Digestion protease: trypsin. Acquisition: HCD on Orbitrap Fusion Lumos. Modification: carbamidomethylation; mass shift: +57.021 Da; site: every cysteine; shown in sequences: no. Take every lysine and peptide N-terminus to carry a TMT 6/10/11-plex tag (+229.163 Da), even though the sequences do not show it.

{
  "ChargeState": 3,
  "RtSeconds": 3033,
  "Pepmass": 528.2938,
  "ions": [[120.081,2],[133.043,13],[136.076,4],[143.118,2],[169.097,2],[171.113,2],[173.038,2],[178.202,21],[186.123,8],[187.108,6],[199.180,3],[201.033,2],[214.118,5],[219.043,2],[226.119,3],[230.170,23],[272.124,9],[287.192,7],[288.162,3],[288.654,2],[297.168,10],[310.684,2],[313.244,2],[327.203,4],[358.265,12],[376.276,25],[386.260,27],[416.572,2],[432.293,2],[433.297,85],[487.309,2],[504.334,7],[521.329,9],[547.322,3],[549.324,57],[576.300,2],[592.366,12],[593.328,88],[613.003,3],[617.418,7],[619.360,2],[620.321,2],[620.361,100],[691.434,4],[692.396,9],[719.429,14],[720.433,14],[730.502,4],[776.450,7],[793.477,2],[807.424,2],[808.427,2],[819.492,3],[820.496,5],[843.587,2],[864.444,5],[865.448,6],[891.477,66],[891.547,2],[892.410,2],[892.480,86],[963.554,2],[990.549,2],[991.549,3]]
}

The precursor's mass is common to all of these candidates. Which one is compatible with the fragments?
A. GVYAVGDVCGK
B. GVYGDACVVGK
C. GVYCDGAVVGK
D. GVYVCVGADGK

A: GVYAVGDVCGK. Series b and y, matched ions: 15 for A, 5 for B, 5 for C and 7 for D.

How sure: almost certain, 99%
Annotation: imm C(cam) 133.04; imm Y 136.08; internal AV-CO 143.12; internal AV 171.11; tag ion 230.17; internal VGD 272.12; b1 287.19; y3-NH3²⁺ 288.65; y3²⁺ 297.17; a2 358.27; y1 376.28; b2 386.26; y2 433.30; a3 521.33; b3 549.32; y3-NH3 576.30; a4 592.37; y3 593.33; b4 620.36; a5 691.43; y4 692.40; b5 719.43; b6 776.45; y5 807.42; y6 864.44; b7 891.48; b8 990.55